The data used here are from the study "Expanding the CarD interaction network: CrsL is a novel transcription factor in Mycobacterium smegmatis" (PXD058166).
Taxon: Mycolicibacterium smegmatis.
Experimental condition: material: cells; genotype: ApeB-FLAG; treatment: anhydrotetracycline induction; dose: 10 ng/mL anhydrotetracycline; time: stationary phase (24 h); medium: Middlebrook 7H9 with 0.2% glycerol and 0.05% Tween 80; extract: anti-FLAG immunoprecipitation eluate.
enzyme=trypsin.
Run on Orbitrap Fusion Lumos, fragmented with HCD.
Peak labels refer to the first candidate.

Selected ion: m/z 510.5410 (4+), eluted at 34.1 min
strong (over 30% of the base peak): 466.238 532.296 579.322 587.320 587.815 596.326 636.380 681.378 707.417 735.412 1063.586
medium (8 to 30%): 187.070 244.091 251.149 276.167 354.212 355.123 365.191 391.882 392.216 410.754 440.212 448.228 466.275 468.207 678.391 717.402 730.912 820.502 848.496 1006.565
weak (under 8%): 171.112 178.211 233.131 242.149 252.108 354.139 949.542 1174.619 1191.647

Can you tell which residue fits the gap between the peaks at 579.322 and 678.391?
That is a gap of 99.069, so it matches valine (V) (residue mass 99.068).

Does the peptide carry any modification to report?
None to report.

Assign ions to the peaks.
171.11 is internal-GI; 187.07 is internal-GE; 242.15 is internal-IQ; 244.09 is internal-GGE; 251.15 is b2; 252.11 is internal-HN; 354.21 is y6++; 365.19 is b3; 410.75 is y7++; 448.23 is b4-H2O; 466.24 is b4; 466.28 is y3; 532.30 is y10++; 579.32 is b5; 587.32 is y11-H2O++; 587.82 is y11-NH3++; 596.33 is y11++; 636.38 is y5; 678.39 is b6; 681.38 is y13++; 707.42 is y6; 717.40 is b7-H2O; 730.91 is y14++; 735.41 is b7; 820.50 is y7; 848.50 is b8; 949.54 is y8; 1006.57 is y9; 1063.59 is y10; 1174.62 is y11-NH3; 1191.65 is y11

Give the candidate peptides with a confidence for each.
IHNTLVGIQGGEIAAVYRK
ID confidence: firm, 99%
Other contenders: none